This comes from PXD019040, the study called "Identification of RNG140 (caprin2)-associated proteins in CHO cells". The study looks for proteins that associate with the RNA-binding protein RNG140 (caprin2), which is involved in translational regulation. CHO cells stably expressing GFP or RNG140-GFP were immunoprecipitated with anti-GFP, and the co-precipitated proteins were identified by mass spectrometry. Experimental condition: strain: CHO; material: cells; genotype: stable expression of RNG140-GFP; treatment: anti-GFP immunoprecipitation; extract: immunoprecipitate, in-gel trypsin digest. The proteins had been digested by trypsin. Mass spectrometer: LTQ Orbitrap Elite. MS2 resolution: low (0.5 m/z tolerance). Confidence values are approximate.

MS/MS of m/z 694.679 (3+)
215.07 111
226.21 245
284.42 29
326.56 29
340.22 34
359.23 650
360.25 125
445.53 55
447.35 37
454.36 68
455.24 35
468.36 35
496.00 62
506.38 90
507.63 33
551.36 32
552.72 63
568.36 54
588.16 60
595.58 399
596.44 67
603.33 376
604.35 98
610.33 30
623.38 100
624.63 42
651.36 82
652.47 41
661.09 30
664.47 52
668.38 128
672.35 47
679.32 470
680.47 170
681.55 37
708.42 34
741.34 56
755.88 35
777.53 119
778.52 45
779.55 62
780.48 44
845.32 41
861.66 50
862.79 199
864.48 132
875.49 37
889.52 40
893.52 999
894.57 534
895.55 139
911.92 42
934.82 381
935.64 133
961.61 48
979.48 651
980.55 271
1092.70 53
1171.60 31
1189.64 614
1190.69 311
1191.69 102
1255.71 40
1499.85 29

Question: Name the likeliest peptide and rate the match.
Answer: DVPKPMPQPIDSSSPFPKD (confidence 0.99)

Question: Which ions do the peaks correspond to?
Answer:
359.23 → y3
506.38 → y4
603.33 → y5
777.53 → y7
864.48 → y8
979.48 → y9
1092.70 → y10
1189.64 → y11
595.58 → y11(2+)
934.82 → y17(2+)
623.38 → y17(3+)
215.07 → b2
668.38 → b6
893.52 → b8
447.35 → b8(2+)
496.00 → b9(2+)
862.79 → b16(2+)
672.35 → y6-H2O
1171.60 → y11-H2O
651.36 → b6-NH3
875.49 → b8-H2O
360.25 → y3 isotope
604.35 → y5 isotope
652.47 → b6-NH3 isotope
778.52 → y7 isotope
894.57 → b8 isotope
980.55 → y9 isotope
1190.69 → y11 isotope

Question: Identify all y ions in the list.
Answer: y3, y4, y5, y7, y8, y9, y10, y11 and y17.

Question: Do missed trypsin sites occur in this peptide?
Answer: Yes; the enzyme missed 1, after K18.

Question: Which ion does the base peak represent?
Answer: The peak at m/z 893.52 is b8: the first 8 residues (DVPKPMPQ), charge 1+.

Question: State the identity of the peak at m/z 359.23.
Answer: The signal at m/z 359.23 corresponds to y3, namely the last 3 residues (PKD), charge 1+.